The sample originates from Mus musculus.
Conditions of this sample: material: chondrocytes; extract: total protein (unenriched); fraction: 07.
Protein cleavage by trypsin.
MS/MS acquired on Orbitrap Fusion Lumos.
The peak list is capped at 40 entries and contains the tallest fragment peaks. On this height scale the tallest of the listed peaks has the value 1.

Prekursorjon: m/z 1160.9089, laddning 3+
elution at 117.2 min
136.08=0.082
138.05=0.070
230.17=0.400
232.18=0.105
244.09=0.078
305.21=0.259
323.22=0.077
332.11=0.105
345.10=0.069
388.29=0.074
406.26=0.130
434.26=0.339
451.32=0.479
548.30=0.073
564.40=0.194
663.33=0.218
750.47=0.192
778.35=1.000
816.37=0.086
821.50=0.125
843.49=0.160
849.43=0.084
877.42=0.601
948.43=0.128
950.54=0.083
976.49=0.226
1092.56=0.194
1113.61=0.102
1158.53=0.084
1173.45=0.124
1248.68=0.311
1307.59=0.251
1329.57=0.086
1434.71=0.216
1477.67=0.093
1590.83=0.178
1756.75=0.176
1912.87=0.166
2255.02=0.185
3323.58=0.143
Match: no peptide assigned